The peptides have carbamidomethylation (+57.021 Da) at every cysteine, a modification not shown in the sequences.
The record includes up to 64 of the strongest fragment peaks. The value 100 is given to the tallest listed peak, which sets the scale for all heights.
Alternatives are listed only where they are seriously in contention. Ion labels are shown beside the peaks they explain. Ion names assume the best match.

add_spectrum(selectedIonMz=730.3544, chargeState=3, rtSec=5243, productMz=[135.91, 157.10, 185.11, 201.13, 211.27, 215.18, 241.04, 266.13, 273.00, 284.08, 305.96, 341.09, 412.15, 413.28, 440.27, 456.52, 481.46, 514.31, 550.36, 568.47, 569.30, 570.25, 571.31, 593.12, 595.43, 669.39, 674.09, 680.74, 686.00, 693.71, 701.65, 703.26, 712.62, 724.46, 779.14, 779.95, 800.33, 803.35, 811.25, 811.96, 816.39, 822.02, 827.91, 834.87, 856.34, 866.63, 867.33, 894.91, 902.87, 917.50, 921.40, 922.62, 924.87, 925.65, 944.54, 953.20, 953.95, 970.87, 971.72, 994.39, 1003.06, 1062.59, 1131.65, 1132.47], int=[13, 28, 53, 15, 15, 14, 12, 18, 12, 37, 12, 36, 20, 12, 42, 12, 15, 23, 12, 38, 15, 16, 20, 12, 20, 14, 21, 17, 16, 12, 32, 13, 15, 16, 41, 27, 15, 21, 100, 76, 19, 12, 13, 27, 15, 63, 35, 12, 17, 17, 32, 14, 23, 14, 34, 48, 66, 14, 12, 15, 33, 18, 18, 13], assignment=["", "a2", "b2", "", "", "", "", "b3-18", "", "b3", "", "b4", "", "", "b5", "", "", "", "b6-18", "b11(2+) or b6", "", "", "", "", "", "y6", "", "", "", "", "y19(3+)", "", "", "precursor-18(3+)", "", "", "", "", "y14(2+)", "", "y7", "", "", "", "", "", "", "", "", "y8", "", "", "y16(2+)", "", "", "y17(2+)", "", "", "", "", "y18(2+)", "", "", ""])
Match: SPVGVQPILN(+0.98)EHTFCAGM(+15.99)SK [low, 55%] / SPVGVQPILNEHTFCAGM(+15.99)SK via the M+1 peak [very low, 10%] / SPVGVQ(+0.98)PILNEHTFCAGM(+15.99)SK [very low, 5%] / other [very low, 30%]
Neutral mass: 2188.041 Da

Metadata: In terms of species, the sample is from Homo sapiens. Experimental condition: material: neuron-derived exosomes from blood plasma; clinical group: Parkinson disease; extract: L1CAM immunocapture, S-trap tryptic digest. Enzymatic digestion was performed using trypsin. Peptides were fragmented with HCD and the spectra were recorded on Orbitrap Fusion. Fragment m/z values are accurate only to about 0.5.